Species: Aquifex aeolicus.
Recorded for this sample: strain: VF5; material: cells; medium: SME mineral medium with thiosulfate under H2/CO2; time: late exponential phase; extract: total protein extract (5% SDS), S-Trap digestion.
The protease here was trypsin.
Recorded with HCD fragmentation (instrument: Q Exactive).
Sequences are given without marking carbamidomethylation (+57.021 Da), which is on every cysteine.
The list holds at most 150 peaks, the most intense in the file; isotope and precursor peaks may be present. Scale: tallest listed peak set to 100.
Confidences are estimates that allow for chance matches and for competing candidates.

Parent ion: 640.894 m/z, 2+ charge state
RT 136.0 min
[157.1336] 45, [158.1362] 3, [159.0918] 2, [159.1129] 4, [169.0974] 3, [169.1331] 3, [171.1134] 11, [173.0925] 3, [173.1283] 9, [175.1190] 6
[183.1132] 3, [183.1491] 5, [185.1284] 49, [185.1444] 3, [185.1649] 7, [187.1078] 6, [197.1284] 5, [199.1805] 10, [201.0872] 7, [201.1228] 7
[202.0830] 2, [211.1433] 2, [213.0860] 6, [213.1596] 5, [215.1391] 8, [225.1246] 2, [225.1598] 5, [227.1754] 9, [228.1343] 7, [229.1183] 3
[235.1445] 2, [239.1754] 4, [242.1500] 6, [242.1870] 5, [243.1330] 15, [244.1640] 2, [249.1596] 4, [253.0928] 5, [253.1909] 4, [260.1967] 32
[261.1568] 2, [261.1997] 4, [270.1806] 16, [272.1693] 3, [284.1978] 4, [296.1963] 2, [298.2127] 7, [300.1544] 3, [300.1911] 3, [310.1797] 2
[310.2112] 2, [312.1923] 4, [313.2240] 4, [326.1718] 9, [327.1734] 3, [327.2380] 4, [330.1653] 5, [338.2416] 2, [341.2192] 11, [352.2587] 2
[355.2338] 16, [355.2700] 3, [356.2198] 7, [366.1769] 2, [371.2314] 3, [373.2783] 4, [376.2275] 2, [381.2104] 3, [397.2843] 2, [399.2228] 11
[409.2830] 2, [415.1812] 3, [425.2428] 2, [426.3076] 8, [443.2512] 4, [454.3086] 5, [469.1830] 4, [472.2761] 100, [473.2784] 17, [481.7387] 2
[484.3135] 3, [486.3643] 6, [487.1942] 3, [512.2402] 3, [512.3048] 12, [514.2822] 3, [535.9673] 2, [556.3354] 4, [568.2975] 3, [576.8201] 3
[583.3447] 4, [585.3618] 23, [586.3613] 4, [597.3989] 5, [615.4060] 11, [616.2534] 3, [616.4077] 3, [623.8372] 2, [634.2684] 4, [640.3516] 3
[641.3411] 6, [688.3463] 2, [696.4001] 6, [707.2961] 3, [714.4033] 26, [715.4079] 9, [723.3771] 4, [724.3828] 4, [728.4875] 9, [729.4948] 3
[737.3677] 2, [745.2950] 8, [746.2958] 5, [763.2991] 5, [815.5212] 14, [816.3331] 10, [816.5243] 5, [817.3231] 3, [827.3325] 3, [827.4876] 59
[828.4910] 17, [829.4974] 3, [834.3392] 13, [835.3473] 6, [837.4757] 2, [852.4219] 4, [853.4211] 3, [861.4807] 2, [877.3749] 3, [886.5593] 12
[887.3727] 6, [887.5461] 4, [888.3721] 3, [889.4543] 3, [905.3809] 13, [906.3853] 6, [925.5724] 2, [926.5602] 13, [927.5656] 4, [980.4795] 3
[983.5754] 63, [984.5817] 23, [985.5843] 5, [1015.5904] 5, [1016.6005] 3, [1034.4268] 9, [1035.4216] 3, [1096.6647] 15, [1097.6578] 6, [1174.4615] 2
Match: ALIGVIEIPDLK
Certainty: near certain
Mods: none
Monoisotopic mass: 1279.7751 Da
Intensity explained: 59%
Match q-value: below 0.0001
Source protein: NADH-quinone oxidoreductase subunit N 2 (nuoN2, O67391)
Position in protein: 5-16
Peaks accounted for: a2 (157.1336), a2 isotope (158.1362), IG internal (171.1134), IP-CO internal (183.1491), b2 (185.1284), VI-CO internal (185.1649), LI-CO internal (199.1805), DL-CO internal (201.1228), IP internal (211.1433), PD internal (213.0860), VI internal (213.1596), IE-CO internal (215.1391), IE-H2O internal (225.1246), LI internal (227.1754), DL internal (229.1183), y2-H2O (242.1870), IE internal (243.1330), y2 (260.1967), y2 isotope (261.1997), IGV internal (270.1806), LIG internal (284.1978), b3 (298.2127), IPD internal (326.1718), IPD internal isotope (327.1734), a4 (327.2380), b4 (355.2338), IEI internal (356.2198), GVIE internal (399.2228), y4 (472.2761), y4 isotope (473.2784), y5 (585.3618), y5 isotope (586.3613), y6 (714.4033), y6 isotope (715.4079), y7 (827.4876), y7 isotope (828.4910), y7 2nd isotope (829.4974), y8 (926.5602), y8 isotope (927.5656), y9 (983.5754), y9 isotope (984.5817), y9 2nd isotope (985.5843), y10 (1096.6647)
Probable second peptide in the scan: EGYHFEAAEASLELLIK [z=3] - y3 (373.2783), y4 (486.3643), b4 (487.1942), y5 (615.4060), y6 (728.4875), y7 (815.5212), b7 (834.3392), y8 (886.5593), b8 (905.3809), b9 (1034.4268)